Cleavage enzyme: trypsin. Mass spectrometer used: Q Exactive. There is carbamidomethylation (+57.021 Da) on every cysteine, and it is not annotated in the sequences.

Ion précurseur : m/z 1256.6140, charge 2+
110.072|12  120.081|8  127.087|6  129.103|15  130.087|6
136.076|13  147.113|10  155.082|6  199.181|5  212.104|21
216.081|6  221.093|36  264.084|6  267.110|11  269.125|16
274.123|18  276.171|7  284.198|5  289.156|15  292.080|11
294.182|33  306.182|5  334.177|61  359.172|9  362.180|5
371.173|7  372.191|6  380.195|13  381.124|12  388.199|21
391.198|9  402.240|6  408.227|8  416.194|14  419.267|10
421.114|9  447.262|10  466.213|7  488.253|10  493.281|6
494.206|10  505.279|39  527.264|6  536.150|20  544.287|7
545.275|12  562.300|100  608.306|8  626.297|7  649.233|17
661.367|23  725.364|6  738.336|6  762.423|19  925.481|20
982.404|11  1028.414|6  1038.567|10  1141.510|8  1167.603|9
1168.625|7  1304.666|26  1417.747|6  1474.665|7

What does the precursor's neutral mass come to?
2511.213 Da, obtained as 2 × (m/z − 1.00728).

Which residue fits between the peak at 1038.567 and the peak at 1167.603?
The step is 129.036; glutamate (E) has residue mass 129.043 and matches it.

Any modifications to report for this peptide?
No, nothing to report.

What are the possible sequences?
1. YGIICMEDLIHEIYTVGPNFK (almost certain, 99%)

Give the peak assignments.
* 147.113 = y1
* 294.182 = y2
* 408.227 = y3
* 505.279 = y4
* 562.300 = y5
* 661.367 = y6
* 762.423 = y7
* 925.481 = y8
* 1038.567 = y9
* 1167.603 = y10
* 1304.666 = y11
* 1417.747 = y12
* 221.093 = b2
* 334.177 = b3
* 447.262 = b4
* 738.336 = b6
* 982.404 = b8
* 1474.665 = b12
* 129.103 = y1-H2O
* 130.087 = y1-NH3
* 276.171 = y2-H2O
* 391.198 = y3-NH3
* 488.253 = y4-NH3
* 545.275 = y5-NH3
* 306.182 = a3
* 419.267 = a4
* 127.087 = int. GP-CO
* 155.082 = int. GP
* 212.104 = int. PN
* 264.084 = int. CM-CO
* 267.110 = int. HE
* 269.125 = int. GPN
* 274.123 = int. IC
* 284.198 = int. GII
* 292.080 = int. CM
* 359.172 = int. PNF
* 380.195 = int. IHE
* 416.194 = int. GPNF
* 493.281 = int. LIHE
* 536.150 = int. CMED
* 110.072 = immonium H
* 120.081 = immonium F
* 136.076 = immonium Y

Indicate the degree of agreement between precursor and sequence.
With a calculated m/z of 1256.6162, the error comes to -1.7 ppm.

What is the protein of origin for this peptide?
Large ribosomal subunit protein uL30 (rpl-7, Q7SBD5), residues 181 to 201.

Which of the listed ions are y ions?
y1, y2, y3, y4, y5, y6, y7, y8, y9, y10, y11 and y12.

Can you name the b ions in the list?
b2, b3, b4, b6, b8 and b12.